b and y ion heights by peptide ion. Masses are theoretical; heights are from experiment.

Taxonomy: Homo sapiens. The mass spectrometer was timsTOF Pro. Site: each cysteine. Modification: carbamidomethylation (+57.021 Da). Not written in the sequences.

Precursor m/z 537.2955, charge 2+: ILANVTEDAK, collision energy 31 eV
227.175 : 100.0% (b2); 563.267 : 78.7% (y5); 847.416 : 77.3% (y8); 333.177 : 67.3% (y3); 462.219 : 51.3% (y4); 960.500 : 48.0% (y9); 662.336 : 39.3% (y6); 776.378 : 39.3% (y7)

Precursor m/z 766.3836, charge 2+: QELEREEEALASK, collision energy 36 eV
747.388 : 100.0% (y7); 305.182 : 66.9% (y3); 1385.654 : 50.7% (b12); 1227.585 : 42.3% (b10); 914.421 : 38.0% (b7); 1114.501 : 34.5% (b9); 1043.464 : 14.8% (b8); 1298.622 : 14.1% (b11)

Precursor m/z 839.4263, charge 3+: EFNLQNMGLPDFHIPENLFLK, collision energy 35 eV
1007.017 : 100.0% (y17^2); 391.161 : 96.9% (b3); 1063.559 : 96.1% (y18^2); 520.349 : 85.2% (y4); 820.446 : 85.2% (y14^2); 629.353 : 82.8% (y10^2); 885.966 : 79.7% (y15^2); 504.245 : 74.2% (b4); 1120.580 : 71.1% (y19^2); 1469.779 : 68.0% (y12);
746.347 : 67.2% (b6); 860.488 : 67.2% (y7); 942.987 : 66.4% (y16^2); 973.572 : 65.6% (y8); 277.118 : 64.8% (b2); 735.393 : 63.3% (y12^2); 791.935 : 60.2% (y13^2); 632.304 : 53.1% (b5); 1047.493 : 52.3% (b9); 634.392 : 43.0% (y5);
260.197 : 42.2% (y2); 877.387 : 35.2% (b7); 555.819 : 7.0% (y9^2)